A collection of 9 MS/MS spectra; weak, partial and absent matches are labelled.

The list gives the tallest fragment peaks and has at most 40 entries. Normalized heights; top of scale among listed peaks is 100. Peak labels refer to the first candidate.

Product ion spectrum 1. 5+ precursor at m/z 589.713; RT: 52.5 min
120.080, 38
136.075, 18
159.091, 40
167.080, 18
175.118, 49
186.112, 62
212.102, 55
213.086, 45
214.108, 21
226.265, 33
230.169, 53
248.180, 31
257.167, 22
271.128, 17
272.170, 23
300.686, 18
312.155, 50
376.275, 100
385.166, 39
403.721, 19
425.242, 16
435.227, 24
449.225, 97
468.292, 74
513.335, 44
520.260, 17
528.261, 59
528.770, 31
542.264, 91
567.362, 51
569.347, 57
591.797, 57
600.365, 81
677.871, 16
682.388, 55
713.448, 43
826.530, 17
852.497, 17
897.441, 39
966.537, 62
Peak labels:
m/z 159.09: immonium W
m/z 212.10: int PN
m/z 213.09: int PD
m/z 230.17: intact tag
m/z 300.69: y3++
m/z 312.16: int PDV
m/z 376.28: y1
m/z 449.23: b5++
m/z 513.34: y2
m/z 542.26: b6++
m/z 569.35: y8++
m/z 591.80: b7++
m/z 600.37: y3
m/z 713.45: y4
m/z 826.53: y5
m/z 897.44: b5
Ranking:
1) [TMT6plex]-IHEC[Carbamidomethyl]QWVVEDAPNPDVLLSHK[TMT6plex] [90%]
Calculated monoisotopic mass: 2943.5319 Da | Neutral mass: 2943.529 Da

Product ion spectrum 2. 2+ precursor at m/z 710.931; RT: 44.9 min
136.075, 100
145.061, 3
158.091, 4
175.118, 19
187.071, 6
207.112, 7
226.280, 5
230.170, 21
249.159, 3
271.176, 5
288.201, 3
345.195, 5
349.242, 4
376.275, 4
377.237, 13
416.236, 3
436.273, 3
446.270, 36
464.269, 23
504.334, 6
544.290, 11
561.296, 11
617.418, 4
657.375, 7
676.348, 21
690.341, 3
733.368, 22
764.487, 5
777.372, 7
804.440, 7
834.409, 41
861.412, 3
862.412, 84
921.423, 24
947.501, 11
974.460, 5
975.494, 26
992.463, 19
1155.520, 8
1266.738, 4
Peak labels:
m/z 230.17: intact tag
m/z 345.20: b1
m/z 376.28: y1
m/z 416.24: b2
m/z 504.33: y2
m/z 544.29: b3
m/z 617.42: y3
m/z 657.38: b4
m/z 764.49: y4
m/z 804.44: b5
Ranking:
1) [TMT6plex]-DAQIFIQK[TMT6plex] [45%]
2) [TMT6plex]-DAQLFIQK[TMT6plex] [45%]
Neutral mass: 1419.847 Da

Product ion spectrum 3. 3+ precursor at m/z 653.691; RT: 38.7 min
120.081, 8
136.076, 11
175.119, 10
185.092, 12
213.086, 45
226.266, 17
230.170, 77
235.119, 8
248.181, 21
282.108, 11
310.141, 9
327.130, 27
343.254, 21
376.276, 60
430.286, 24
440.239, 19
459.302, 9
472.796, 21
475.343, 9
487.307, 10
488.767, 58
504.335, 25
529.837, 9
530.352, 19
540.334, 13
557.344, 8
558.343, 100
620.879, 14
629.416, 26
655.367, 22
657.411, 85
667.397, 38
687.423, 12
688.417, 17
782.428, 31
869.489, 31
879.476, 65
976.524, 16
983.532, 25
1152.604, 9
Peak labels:
m/z 136.08: immonium Y
m/z 185.09: int PD-CO
m/z 213.09: int PD
m/z 230.17: intact tag
m/z 310.14: int PPD
m/z 327.13: int PDN
m/z 343.25: b1
m/z 376.28: y1
m/z 430.29: b2
m/z 440.24: y5++
m/z 487.31: y2-NH3
m/z 488.77: y6++
m/z 504.34: y2
m/z 530.35: a3
m/z 540.33: b3-H2O
m/z 558.34: b3
m/z 629.42: a4
m/z 657.41: b4
m/z 667.40: y3
m/z 782.43: y4
m/z 869.49: b6
m/z 879.48: y5
m/z 976.52: y6
m/z 983.53: b7
Ranking:
1) [TMT6plex]-LSQVPDNPPDYQK[TMT6plex] [99%]
Calculated monoisotopic mass: 1958.0515 Da | Neutral mass: 1958.051 Da

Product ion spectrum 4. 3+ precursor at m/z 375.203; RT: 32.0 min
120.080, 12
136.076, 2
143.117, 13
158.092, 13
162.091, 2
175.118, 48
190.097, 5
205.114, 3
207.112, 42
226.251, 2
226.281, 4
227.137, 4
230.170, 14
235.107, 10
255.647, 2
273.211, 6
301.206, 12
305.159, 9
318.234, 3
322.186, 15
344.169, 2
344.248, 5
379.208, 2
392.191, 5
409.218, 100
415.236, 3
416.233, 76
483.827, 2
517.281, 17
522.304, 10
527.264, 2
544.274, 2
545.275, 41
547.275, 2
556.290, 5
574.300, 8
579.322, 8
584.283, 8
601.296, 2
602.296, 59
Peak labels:
m/z 120.08: immonium F
m/z 158.09: y1-NH3
m/z 175.12: y1
m/z 205.11: y3++
m/z 207.11: int SF-CO
m/z 230.17: intact tag
m/z 235.11: int SF
m/z 273.21: a1
m/z 301.21: b1
m/z 305.16: y2-NH3
m/z 322.19: y2
m/z 392.19: y3-NH3
m/z 409.22: y3
m/z 416.23: b2
m/z 517.28: a3
m/z 522.30: y4
m/z 527.26: b3-H2O
m/z 545.28: b3
m/z 574.30: a4
m/z 579.32: y5
m/z 584.28: b4-H2O
m/z 602.30: b4
Ranking:
1) [TMT6plex]-ADEGISFR [99%]
Calculated monoisotopic mass: 1122.5872 Da | Neutral mass: 1122.587 Da

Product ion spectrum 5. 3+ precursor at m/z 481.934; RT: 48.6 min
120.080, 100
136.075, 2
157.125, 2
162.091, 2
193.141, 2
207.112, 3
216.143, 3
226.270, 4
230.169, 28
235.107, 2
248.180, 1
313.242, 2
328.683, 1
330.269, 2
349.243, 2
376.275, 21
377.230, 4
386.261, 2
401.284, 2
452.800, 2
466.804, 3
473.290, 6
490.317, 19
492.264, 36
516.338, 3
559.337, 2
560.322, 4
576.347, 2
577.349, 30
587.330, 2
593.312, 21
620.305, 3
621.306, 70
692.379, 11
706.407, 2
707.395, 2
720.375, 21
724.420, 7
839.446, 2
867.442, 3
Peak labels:
m/z 120.08: immonium F
m/z 207.11: int FS-CO
m/z 230.17: intact tag
m/z 235.11: int FS
m/z 349.24: a1
m/z 376.28: y1
m/z 473.29: y2-NH3
m/z 490.32: y2
m/z 492.26: b2
m/z 559.34: y3-H2O
m/z 560.32: y3-NH3
m/z 577.35: y3
m/z 593.31: a3
m/z 621.31: b3
m/z 692.38: a4
m/z 706.41: y4-H2O
m/z 707.40: y4-NH3
m/z 720.38: b4
m/z 724.42: y4
m/z 839.45: a5
m/z 867.44: b5
Ranking:
1) [TMT6plex]-FDEVFSNK[TMT6plex] [99%]
Calculated monoisotopic mass: 1442.7811 Da | Neutral mass: 1442.780 Da

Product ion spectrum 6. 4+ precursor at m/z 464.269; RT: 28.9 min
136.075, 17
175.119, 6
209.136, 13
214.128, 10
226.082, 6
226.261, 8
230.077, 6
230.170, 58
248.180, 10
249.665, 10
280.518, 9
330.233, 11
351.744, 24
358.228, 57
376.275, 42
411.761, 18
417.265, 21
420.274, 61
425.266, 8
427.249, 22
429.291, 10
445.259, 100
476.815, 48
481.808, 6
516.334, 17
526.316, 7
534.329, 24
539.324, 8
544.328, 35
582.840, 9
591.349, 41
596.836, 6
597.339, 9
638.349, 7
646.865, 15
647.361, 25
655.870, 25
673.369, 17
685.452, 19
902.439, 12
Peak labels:
m/z 230.08: int ND
m/z 230.17: intact tag
m/z 280.52: y5+++
m/z 330.23: a1
m/z 351.74: y4++
m/z 358.23: b1
m/z 376.28: y1
m/z 411.76: y5-NH3++
m/z 417.27: a2
m/z 420.27: y5++
m/z 427.25: b2-H2O
m/z 445.26: b2
m/z 476.82: y6++
m/z 516.33: a3
m/z 526.32: b3-H2O
m/z 534.33: y7++
m/z 544.33: b3
m/z 582.84: y8-NH3++
m/z 591.35: y8++
m/z 646.87: y9-H2O++
m/z 647.36: y9-NH3++
m/z 655.87: y9++
m/z 673.37: b4
m/z 685.45: y4-NH3
m/z 902.44: b6
Ranking:
1) [TMT6plex]-QSVENDIHGLRK[TMT6plex] [99%]
Calculated monoisotopic mass: 1853.0525 Da | Neutral mass: 1853.047 Da

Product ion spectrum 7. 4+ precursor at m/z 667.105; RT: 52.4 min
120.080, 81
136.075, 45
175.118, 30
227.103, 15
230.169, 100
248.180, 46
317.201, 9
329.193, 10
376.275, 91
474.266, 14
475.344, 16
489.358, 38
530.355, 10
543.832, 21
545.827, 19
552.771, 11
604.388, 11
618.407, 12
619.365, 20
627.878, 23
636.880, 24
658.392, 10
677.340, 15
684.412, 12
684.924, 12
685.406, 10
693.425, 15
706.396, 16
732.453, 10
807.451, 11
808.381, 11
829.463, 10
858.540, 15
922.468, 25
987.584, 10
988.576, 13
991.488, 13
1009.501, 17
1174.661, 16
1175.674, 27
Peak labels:
m/z 120.08: immonium F
m/z 136.08: immonium Y
m/z 175.12: y1
m/z 230.17: intact tag
m/z 317.20: a1
m/z 658.39: y9++
m/z 677.34: b4
m/z 808.38: b5
m/z 829.46: y7
Ranking:
1) [TMT6plex]-DFQGMLEYHK[TMT6plex]EDEALLIR [55%]
Neutral mass: 2664.391 Da

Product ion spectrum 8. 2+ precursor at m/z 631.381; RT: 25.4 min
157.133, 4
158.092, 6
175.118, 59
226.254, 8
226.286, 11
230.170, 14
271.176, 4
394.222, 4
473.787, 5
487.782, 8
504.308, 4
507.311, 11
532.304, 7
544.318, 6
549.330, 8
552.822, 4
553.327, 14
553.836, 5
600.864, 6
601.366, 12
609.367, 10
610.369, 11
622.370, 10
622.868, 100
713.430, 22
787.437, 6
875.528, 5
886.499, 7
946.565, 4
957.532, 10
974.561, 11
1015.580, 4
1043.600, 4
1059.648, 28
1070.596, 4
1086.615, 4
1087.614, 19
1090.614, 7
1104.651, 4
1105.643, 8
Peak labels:
m/z 158.09: y1-NH3
m/z 175.12: y1
m/z 230.17: intact tag
m/z 271.18: y2-NH3
m/z 394.22: b5-NH3++
m/z 487.78: b7++
m/z 532.30: b2-NH3
m/z 544.32: b8++
m/z 549.33: b2
m/z 622.37: parent-H2O++
m/z 622.87: parent-NH3++
m/z 713.43: y7
m/z 787.44: b5-NH3
m/z 886.50: b6-NH3
m/z 946.57: a7
m/z 957.53: b7-NH3
m/z 974.56: b7
Ranking:
1) [TMT6plex]-YRPGTVALR [40%]
Neutral mass: 1260.747 Da

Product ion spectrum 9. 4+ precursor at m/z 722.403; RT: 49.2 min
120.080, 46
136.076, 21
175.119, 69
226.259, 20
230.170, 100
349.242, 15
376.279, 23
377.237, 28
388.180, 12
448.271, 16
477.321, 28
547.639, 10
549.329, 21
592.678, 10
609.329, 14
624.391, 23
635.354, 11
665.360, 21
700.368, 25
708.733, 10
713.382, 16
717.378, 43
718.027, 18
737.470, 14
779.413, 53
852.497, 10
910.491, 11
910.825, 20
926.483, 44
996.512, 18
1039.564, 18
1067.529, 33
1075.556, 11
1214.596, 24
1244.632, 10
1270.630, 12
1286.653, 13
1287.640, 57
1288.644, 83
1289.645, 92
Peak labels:
m/z 120.08: immonium F
m/z 230.17: intact tag
m/z 376.28: y1
m/z 477.32: y2
m/z 549.33: b8+++
m/z 624.39: y3
m/z 635.35: b10+++
m/z 717.38: b12+++
m/z 737.47: y4
m/z 852.50: y5
m/z 1075.56: b12++
Ranking:
1) [TMT6plex]-K[TMT6plex]SEQELK[TMT6plex]DEEMDLFTK[TMT6plex] [90%]
Calculated monoisotopic mass: 2885.5868 Da | Neutral mass: 2885.583 Da

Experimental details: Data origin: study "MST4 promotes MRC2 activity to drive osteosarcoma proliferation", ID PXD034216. In terms of species, the sample is from Homo sapiens. The study examines how the kinase MST4 drives osteosarcoma cell proliferation. SaOS-2 osteosarcoma cells overexpressing MST4 were compared with empty-vector control cells (three dish replicates each) by TMT-labelled quantitative proteomics, with follow-up PRM validation and siRNA knockdown of candidate proteins. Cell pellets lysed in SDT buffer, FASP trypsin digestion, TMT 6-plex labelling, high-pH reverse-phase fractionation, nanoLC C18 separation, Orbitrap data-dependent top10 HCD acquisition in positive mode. Conditions of this sample: strain: SaOS-2; material: osteosarcoma cells; tmt mix: MST4 overexpression and empty vector control, three replicates each. Enzyme used for proteolysis: trypsin. The measurements used Orbitrap Fusion as the mass spectrometer and HCD for fragmentation.